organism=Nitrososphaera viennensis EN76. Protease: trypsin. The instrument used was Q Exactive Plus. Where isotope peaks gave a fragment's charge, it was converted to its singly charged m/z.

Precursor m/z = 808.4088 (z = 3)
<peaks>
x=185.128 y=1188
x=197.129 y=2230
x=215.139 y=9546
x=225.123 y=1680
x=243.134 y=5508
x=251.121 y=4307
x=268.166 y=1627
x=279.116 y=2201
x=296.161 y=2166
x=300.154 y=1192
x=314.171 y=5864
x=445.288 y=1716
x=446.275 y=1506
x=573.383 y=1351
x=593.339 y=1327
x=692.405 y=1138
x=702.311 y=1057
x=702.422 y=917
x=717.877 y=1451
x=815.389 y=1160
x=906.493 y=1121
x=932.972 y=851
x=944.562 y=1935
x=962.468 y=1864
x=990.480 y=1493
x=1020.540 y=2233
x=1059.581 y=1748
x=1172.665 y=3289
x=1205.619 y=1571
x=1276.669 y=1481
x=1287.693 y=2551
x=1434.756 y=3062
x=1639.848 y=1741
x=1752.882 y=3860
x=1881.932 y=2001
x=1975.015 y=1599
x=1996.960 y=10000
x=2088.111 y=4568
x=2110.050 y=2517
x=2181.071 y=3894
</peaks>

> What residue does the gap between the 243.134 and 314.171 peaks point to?
Peak-to-peak difference 71.037; matches alanine (A), residue mass 71.037.

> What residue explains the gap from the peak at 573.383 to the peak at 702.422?
Peak-to-peak difference 129.039; matches glutamate (E), residue mass 129.043.

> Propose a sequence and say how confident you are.
ELAIDENGFFDLDELEKAARK (0.99)

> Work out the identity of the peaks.
* 445.288 = y(4)
* 573.383 = y(5)
* 702.422 = y(6)
* 944.562 = y(8)
* 1059.581 = y(9)
* 1172.665 = y(10)
* 1287.693 = y(11)
* 1434.756 = y(12)
* 717.877 = y(12)^2
* 1752.882 = y(15)
* 1881.932 = y(16)
* 1996.960 = y(17)
* 2110.050 = y(18)
* 2181.071 = y(19)
* 243.134 = b(2)
* 314.171 = b(3)
* 990.480 = y(17)-NH3^2
* 225.123 = b(2)-H2O
* 296.161 = b(3)-H2O
* 215.139 = a(2)
* 185.128 = int LA
* 300.154 = int AID

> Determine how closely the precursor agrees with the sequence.
Calculated m/z: 808.4078; error: +1.2 ppm.

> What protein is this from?
Putative cysteine desulfurase (csd, A0A060HNY5), residues 136 to 156.